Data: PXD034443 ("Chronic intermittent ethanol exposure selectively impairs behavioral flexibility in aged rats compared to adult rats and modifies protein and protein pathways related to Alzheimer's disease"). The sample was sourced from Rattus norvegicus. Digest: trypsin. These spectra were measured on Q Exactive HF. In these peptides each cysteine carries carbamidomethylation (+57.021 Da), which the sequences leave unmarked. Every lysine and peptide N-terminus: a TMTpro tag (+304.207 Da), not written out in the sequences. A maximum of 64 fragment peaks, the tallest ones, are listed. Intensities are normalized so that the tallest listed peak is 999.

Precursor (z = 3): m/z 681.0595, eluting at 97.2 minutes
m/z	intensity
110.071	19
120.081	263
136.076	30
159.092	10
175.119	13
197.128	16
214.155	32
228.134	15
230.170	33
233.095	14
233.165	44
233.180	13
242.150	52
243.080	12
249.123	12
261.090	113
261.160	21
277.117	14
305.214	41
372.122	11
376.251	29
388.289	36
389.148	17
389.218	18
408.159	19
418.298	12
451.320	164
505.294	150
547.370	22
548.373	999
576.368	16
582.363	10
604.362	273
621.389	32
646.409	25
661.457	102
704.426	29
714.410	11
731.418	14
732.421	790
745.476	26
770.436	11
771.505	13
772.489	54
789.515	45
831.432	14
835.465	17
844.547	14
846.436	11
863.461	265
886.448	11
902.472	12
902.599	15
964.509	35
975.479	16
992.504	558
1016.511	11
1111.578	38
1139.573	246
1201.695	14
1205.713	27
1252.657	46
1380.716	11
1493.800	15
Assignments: 451.320 y1 +K; 548.373 y2 +P; 661.457 y3 +L; 789.515 y4 +Q; 902.599 y5 +I; 376.251 b1 +A; 505.294 b2 +E; 604.362 b3 +V; 732.421 b4 +Q; 863.461 b5 +M; 992.504 b6 +E; 1139.573 b7 +F; 1252.657 b8 +I; 1380.716 b9 +Q; 1493.800 b10 +L; 771.505 y4-H2O; 772.489 y4-NH3; 714.410 b4-H2O; 846.436 b5-NH3; 975.479 b6-NH3; 576.368 a3; 704.426 a4; 835.465 a5; 964.509 a6; 1111.578 a7; 214.155 internal IQ-CO; 228.134 internal VQ; 233.095 internal ME-CO; 233.165 internal FI-CO; 242.150 internal IQ; 243.080 internal ME-H2O; 249.123 internal EF-CO; 261.090 internal ME; 261.160 internal FI; 277.117 internal EF; 389.148 internal QME; 389.218 internal FIQ; 408.159 internal MEF; 120.081 imm(F); 305.214 tag ion
Top candidate: AEVQMEFIQLPK
Confidence: 99%
Other contenders: none close
Bonds covered: 11 of 11
Species: Rattus norvegicus